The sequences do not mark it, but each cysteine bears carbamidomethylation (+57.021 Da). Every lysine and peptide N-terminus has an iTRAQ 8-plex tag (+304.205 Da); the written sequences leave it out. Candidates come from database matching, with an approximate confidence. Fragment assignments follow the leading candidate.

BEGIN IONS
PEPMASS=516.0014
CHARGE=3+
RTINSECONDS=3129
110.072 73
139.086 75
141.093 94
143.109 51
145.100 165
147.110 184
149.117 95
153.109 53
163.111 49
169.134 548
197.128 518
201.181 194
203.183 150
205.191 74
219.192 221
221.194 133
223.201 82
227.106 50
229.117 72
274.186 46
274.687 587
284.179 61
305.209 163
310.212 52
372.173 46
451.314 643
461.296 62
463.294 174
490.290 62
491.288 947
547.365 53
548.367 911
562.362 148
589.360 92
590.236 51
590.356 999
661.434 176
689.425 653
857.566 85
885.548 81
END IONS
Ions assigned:
| m/z | ion |
|---|---|
| 451.314 | y1 |
| 548.367 | y2 |
| 274.687 | y2^2 |
| 857.566 | y5 |
| 491.288 | b1 |
| 590.356 | b2 |
| 689.425 | b3 |
| 885.548 | b5 |
| 463.294 | a1 |
| 562.362 | a2 |
| 661.434 | a3 |
| 169.134 | internal VP-CO |
| 197.128 | internal VP |
| 310.212 | internal PVL |
| 305.209 | tag ion |
Putative peptide: WVVPVLPK
Posterior probability: 99%
Alternatives: n/a
Mods: only the fixed ones | Chemical formula: C62[13C]14H124N16[15N]2O15 | Calculated mass: 1544.9904 Da | Mass error: -5.2 ppm | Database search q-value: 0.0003 | Observed mass: 1544.982 Da | Residues whose order the peaks leave open: P4-V5

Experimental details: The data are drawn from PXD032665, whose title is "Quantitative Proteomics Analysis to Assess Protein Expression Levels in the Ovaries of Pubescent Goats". The analysed material came from Capra hircus. Digest: trypsin. Instrument used: Q Exactive HF.